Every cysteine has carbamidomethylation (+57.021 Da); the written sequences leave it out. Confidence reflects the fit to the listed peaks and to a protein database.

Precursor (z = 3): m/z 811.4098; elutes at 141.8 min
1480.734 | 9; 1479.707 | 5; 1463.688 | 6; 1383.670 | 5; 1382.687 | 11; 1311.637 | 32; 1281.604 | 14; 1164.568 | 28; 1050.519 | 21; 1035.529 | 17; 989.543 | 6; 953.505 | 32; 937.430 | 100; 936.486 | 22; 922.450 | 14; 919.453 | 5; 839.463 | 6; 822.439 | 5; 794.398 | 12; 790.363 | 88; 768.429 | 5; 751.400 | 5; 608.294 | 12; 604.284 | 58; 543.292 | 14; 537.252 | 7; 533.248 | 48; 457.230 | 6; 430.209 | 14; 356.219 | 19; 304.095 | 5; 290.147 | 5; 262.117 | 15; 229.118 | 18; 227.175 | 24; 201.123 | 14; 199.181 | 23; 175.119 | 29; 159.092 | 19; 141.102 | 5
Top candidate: LLELNNAANPAFNLFWAGWDR 0.99
Modified residues: none
Monoisotopic mass: 2431.2073 Da
Explained intensity: 80%
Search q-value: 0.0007
From protein: Protease 1 (P15636)
Protein positions: 321-341
Order not fixed by the main ion series: L4-A7, P10-A11, G18-W19
Assignments:
immonium W: 159.092
y1: 175.119
a2: 199.181
b2: 227.175
FN internal: 262.117
y2: 290.147
b3: 356.219
NPAF internal: 430.209
y4: 533.248
PAFNL internal: 543.292
y5: 604.284
b7-NH3: 751.400
b7: 768.429
y6: 790.363
b8-NH3: 822.439
b8: 839.463
b9-NH3: 936.486
y7: 937.430
b9: 953.505
y8: 1050.519
y9: 1164.568
y10: 1311.637
b13: 1382.687
y12: 1479.707

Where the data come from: Sample conditions: organism: Bdellovibrio bacteriovorus; material: cells; extract: whole cell extract; method: Q Exactive, HCD, 120 min gradient. Digestion enzyme: trypsin. Ions fragmented via HCD.